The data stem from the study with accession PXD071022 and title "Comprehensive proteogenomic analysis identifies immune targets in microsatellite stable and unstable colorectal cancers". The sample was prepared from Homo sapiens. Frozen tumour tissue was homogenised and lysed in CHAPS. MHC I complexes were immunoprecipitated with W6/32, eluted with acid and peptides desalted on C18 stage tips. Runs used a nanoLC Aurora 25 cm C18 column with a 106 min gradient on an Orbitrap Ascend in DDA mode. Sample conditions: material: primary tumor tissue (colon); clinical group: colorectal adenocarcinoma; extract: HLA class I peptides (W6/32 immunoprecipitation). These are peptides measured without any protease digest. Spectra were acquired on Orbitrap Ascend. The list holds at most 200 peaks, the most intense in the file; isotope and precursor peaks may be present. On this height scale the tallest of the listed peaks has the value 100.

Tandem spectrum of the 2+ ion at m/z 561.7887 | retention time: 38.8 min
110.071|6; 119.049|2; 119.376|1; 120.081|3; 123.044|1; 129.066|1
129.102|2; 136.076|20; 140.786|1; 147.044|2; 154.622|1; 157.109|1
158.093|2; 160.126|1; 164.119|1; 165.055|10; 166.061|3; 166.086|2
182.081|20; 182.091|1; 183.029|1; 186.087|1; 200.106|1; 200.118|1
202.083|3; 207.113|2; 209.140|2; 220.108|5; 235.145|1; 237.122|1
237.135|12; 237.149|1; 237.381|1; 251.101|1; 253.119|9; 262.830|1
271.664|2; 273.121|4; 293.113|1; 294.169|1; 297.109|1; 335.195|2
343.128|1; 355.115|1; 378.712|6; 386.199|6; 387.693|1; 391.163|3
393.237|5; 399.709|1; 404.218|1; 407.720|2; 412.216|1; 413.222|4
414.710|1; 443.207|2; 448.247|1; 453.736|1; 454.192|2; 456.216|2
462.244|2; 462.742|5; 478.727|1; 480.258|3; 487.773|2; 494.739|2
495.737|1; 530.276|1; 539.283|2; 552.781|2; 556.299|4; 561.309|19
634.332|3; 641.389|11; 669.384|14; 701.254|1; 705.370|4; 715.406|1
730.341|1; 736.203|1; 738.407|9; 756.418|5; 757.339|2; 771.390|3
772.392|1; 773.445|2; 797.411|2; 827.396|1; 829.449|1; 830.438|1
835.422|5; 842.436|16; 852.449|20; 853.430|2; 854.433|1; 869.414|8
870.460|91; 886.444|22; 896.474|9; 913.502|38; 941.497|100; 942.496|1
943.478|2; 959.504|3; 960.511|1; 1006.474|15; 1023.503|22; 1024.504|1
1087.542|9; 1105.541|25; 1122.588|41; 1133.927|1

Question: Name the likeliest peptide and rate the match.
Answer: VHRYLSNAY, probability 99%

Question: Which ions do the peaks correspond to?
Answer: 110.071 [immonium H], 136.076 [immonium Y], 158.093 [NA-CO internal], 182.081 [y1], 186.087 [NA internal], 202.083 [SN internal], 209.140 [a2], 237.135 [b2], 253.119 [y2], 273.121 [SNA internal], 294.169 [HR internal], 335.195 [b5²⁺], 378.712 [b6²⁺], 393.237 [b3], 454.192 [y4], 462.244 [b8-H2O²⁺], 462.742 [b8-NH3²⁺], 552.781 [precursor-H2O²⁺], 556.299 [b4], 641.389 [a5], 669.384 [b5], 730.341 [y6], 738.407 [b6-H2O], 756.418 [b6], 852.449 [b7-H2O], 853.430 [b7-NH3], 854.433 [b7-NH3+i], 869.414 [y7-NH3], 870.460 [b7], 886.444 [y7], 913.502 [a8], 941.497 [b8], 942.496 [b8+i], 1006.474 [y8-NH3], 1023.503 [y8], 1024.504 [y8+i]

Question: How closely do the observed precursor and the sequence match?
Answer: We calculate m/z 561.7882, so the error is +0.9 ppm.

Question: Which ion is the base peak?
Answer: The signal at m/z 941.497 corresponds to b8, namely the first 8 residues (VHRYLSNA), charge 1+.